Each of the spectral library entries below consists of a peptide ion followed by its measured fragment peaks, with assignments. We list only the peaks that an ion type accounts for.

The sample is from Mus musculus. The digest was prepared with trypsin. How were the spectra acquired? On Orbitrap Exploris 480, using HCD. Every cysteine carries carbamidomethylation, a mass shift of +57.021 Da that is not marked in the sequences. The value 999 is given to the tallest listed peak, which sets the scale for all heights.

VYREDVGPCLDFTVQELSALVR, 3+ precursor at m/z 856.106
120.0811;349 "Imm-F"
136.0754;120 "Imm-Y"
175.1193;237 "y1"
274.1873;73 "y2"
387.2732;127 "y3"
449.2622;85 "y8-H2O²⁺"
458.3130;86 "y4"
486.1996;131 "int(PCLD)"
538.7426;75 "b9²⁺"
545.3413;254 "y5"
652.7990;252 "b11²⁺"
658.4252;347 "y6"
663.3110;246 "b5"
726.3310;72 "b12²⁺"
762.3710;381 "b6"
767.8544;126 "b13-H2O²⁺"
776.8670;140 "b13²⁺"
787.4702;582 "y7"
819.4009;339 "b7"
897.5270;77 "y8-H2O"
898.4974;161 "y8-NH3"
915.5262;999 "y8"
1014.5986;469 "y9"
1076.4877;148 "b9"
1115.6526;303 "y10"
1189.5569;145 "b10"
1262.7101;145 "y11"
1304.5913;303 "b11"
1377.7469;114 "y12"
1451.6610;83 "b12"
1552.7323;87 "b13"
1651.7756;82 "b14"
1652.7803;108 "b14+i"
ID confidence: confident, 99%

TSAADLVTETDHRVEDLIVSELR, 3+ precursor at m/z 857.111
161.0923;105 "a2"
171.0769;151 "b2-H2O"
175.1186;61 "y1"
189.0874;115 "b2"
242.1142;258 "b3-H2O"
258.1103;89 "int(AAD)"
260.1234;218 "b3"
288.2030;108 "y2"
331.1649;44 "b4"
428.1786;132 "b5-H2O"
446.1888;163 "b5"
541.2585;88 "b6-H2O"
559.2733;113 "b6"
658.3394;77 "b7"
733.4117;554 "y12²⁺"
790.9230;94 "y13²⁺"
794.4144;189 "y21³⁺"
823.4212;97 "y22³⁺"
829.5143;156 "y7"
841.4489;138 "y14²⁺"
851.0991;80 "precursor-H2O³⁺"
851.4390;160 "precursor-NH3³⁺"
905.9664;182 "y15²⁺"
927.4520;55 "b17²⁺"
956.4938;999 "y16²⁺"
971.4763;60 "b10-H2O"
1006.0278;588 "y17²⁺"
1006.5308;797 "y17²⁺+i"
1062.5719;366 "y18²⁺"
1111.0836;48 "y19-H2O²⁺"
1111.5764;99 "y19-NH3²⁺"
1120.0939;462 "y19²⁺"
1155.6034;290 "y20²⁺"
1191.1090;236 "y21²⁺"
ID confidence: confident, 99%